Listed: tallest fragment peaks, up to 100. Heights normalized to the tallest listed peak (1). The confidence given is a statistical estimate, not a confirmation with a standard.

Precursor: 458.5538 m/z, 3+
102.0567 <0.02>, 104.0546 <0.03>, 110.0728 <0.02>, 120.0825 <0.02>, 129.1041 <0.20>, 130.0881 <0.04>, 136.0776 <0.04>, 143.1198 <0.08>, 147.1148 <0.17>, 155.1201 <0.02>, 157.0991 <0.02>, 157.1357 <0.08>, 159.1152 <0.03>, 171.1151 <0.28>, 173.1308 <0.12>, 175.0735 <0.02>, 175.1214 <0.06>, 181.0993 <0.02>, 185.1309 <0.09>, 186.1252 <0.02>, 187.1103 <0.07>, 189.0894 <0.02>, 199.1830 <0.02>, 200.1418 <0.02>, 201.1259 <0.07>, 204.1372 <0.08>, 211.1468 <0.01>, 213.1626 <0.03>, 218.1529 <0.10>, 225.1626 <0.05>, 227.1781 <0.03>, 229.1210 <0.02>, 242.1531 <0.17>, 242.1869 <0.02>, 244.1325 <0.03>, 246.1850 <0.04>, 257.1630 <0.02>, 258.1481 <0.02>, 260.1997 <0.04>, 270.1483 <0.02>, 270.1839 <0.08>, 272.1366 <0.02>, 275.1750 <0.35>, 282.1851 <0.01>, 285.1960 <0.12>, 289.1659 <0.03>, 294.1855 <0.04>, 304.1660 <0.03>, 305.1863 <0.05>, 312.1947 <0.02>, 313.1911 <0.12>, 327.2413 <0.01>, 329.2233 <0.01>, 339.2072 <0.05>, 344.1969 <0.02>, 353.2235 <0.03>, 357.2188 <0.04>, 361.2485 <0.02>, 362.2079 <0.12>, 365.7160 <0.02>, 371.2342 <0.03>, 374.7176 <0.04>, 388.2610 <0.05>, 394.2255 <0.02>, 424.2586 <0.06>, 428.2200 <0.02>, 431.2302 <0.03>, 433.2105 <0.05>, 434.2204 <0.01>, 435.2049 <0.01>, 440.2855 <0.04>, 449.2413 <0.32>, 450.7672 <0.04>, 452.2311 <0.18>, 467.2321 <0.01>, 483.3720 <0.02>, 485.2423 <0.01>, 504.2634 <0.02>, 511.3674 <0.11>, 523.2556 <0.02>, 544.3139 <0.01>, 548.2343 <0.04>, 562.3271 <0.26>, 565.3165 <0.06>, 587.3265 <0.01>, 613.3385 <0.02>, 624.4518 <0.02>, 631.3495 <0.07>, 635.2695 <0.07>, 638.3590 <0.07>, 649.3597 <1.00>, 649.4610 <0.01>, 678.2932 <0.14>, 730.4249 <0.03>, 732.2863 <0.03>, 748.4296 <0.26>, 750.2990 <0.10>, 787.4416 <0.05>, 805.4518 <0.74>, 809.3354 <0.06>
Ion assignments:
mz,ion
175.1214,y1
289.1659,y2
452.2311,y3
565.3165,y4
434.2204,b3
678.2932,b5
809.3354,b6
272.1366,y2-NH3
435.2049,y3-NH3
102.0567,imm. E
104.0546,imm. M
136.0776,imm. Y
What it could be:
  NRYEDMIYNR	highly likely
Modified residues: none
Mass error: +14.7 ppm
Explained intensity: 9%
Backbone bonds with an ion: 6 of 9
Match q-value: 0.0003
Measured neutral mass: 1372.640 Da
Residues the ladder does not order: N1-Y3, E4-D5
Probably mixed in: KVVLAIDSDEER [z=3] - y2 304.1660, b3 327.2413, y3 433.2105, b5 511.3674, y4 548.2343, b6 624.4518, y5 635.2695, y6 750.2990

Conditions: Recorded for this sample: material: bacterial cells; medium: meat simulation medium; time: exponential growth phase. Proteins were digested with trypsin. Which instrument and fragmentation? Q Exactive HF-X and HCD.